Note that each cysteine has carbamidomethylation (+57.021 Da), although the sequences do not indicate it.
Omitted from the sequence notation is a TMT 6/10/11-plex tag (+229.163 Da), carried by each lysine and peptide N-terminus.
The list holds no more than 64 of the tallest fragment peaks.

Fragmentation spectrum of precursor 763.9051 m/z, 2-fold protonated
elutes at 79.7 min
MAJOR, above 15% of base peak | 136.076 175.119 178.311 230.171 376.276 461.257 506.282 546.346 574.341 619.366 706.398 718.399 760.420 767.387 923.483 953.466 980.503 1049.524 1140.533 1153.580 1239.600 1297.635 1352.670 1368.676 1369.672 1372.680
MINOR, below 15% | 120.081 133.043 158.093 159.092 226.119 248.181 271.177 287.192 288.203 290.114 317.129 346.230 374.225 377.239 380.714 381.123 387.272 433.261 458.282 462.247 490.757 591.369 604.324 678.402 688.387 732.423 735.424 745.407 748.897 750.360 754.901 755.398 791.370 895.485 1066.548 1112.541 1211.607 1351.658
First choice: GSSIWYGCVLR (99%)
Modified residues: only the fixed ones | Chemical formula: C66[13C]4H108N17[15N]O18S | Monoisotopic mass: 1525.7914 Da | Error: +2.8 ppm | Explained intensity: 54% | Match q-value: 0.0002 | Measured neutral mass: 1525.796 Da | Residues whose order the peaks leave open: none
Assigned peaks:
133.043  immonium C(cam)
136.076  immonium Y
158.093  y1-NH3
159.092  immonium W
175.119  y1
230.171  cleaved tag
271.177  y2-NH3
287.192  b1
288.203  y2
317.129  int. GCV
346.230  a2
374.225  b2
381.123  int. YGC
387.272  y3
433.261  a3
461.257  b3
546.346  a4
574.341  b4
604.324  y5
732.423  a5
750.360  y6-NH3
754.901  precursor-H2O 2+
755.398  precursor-NH3 2+
760.420  b5
767.387  y6
895.485  a6
923.483  b6
953.466  y7
980.503  b7
1049.524  y8-NH3
1066.548  y8
1112.541  a8
1140.533  b8
1153.580  y9
1211.607  a9
1239.600  b9

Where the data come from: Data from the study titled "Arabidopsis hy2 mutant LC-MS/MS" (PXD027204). Sample source (organism): Arabidopsis thaliana. The sample: strain: Col-4; material: seedlings; genotype: wild type; medium: half-strength Murashige and Skoog, 1% sucrose, agar; fraction: 5. The peptides result from digestion with trypsin. Tandem mass spectra were obtained on Orbitrap Fusion Lumos by means of HCD fragmentation.